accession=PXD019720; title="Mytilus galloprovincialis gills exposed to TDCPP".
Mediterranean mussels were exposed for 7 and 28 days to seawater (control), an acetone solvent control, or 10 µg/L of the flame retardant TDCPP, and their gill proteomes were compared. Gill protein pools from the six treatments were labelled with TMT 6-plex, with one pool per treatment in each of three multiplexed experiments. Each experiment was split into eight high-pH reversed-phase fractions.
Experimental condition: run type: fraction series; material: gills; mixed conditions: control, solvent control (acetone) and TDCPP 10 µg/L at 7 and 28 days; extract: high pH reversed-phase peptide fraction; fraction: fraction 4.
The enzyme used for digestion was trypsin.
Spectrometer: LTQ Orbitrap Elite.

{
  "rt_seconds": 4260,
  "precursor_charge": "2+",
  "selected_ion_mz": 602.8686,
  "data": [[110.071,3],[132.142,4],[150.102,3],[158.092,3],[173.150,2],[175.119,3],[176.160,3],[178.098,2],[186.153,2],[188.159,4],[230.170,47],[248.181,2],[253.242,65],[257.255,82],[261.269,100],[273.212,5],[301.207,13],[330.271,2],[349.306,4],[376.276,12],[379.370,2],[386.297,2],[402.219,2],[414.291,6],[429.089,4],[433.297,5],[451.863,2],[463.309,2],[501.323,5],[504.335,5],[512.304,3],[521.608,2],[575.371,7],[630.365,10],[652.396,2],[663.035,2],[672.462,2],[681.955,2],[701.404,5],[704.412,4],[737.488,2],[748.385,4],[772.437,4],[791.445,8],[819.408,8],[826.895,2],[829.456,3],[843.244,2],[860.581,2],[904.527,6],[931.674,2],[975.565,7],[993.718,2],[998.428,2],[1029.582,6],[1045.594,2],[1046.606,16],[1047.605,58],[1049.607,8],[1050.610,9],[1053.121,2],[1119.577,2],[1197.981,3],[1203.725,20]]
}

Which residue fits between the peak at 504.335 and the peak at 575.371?
Subtraction gives 71.036, which matches the residue mass of alanine (A) (71.037).

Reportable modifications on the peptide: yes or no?
Yes. Modification(s): a TMT 6/10/11-plex tag on the N-terminus and a TMT 6/10/11-plex tag on K8.

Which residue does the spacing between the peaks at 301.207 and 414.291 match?
A residue mass of 113.084, that of leucine or isoleucine (L/I), matches the observed gap of 113.084.

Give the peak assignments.
376.276: y1; 433.297: y2; 504.335: y3; 575.371: y4; 704.412: y5; 791.445: y6; 904.527: y7; 301.207: b1; 414.291: b2; 501.323: b3; 630.365: b4; 701.404: b5; 772.437: b6; 829.456: b7; 273.212: a1; 386.297: a2; 230.170: cleaved tag

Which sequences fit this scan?
* [TMT6plex]-ALSEAAGK[TMT6plex] - 0.99